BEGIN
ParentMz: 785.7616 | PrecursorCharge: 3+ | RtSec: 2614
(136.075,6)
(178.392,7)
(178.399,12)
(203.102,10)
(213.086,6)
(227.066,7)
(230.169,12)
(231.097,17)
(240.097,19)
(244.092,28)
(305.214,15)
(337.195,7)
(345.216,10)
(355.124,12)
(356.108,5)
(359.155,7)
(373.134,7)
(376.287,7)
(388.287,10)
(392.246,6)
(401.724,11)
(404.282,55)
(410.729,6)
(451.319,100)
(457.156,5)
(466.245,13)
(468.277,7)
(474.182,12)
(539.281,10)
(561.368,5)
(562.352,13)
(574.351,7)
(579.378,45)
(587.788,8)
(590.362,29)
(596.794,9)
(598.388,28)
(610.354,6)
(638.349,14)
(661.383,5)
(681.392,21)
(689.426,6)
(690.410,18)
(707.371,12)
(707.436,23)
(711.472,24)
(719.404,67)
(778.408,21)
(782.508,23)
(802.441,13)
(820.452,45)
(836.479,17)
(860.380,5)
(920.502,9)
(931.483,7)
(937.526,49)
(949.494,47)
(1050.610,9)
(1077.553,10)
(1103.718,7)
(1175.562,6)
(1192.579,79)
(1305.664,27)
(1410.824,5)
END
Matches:
  (tmtpro)-VWETEQDLITEQQK(tmtpro)	almost certain
PTMs: a TMTpro tag on the N-terminus and a TMTpro tag on K14 | Chemical formula: C92[13C]14H169N21[15N]4O34 | Precursor error: +0.6 ppm | Intensity explained: 70% | Backbone bonds with an ion: 13 of 13 | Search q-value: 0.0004 | Taxon: Saccharomyces cerevisiae
Ions assigned: [(451.319, "y_1+"), (579.378, "y_2+"), (707.436, "y_3+"), (836.479, "y_4+"), (937.526, "y_5+"), (1050.610, "y_6+"), (404.282, "b_1+"), (590.362, "b_2+"), (719.404, "b_3+"), (820.452, "b_4+"), (949.494, "b_5+"), (1077.553, "b_6+"), (1192.579, "b_7+"), (1305.664, "b_8+"), (561.368, "y_2-H2O+"), (562.352, "y_2-NH3+"), (689.426, "y_3-H2O+"), (690.410, "y_3-NH3+"), (920.502, "y_5-NH3+"), (802.441, "b_4-H2O+"), (931.483, "b_5-H2O+"), (1175.562, "b_7-NH3+"), (376.287, "a_1+"), (203.102, "internal-ET-CO"), (213.086, "internal-ET-H2O"), (231.097, "internal-ET"), (244.092, "internal-QD"), (355.124, "internal-EQD-H2O"), (359.155, "internal-TEQ"), (373.134, "internal-EQD"), (474.182, "internal-TEQD"), (305.214, "whole tag")]

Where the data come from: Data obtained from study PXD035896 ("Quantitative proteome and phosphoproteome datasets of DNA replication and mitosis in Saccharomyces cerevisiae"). Sample origin: Saccharomyces cerevisiae. Experimental condition: strain: W303; material: cells; genotype: wild type; medium: YEPD (yeast extract, peptone, glucose); method: TMT isobaric labelling. Peptides were produced with trypsin as the protease. Peptides were fragmented with HCD.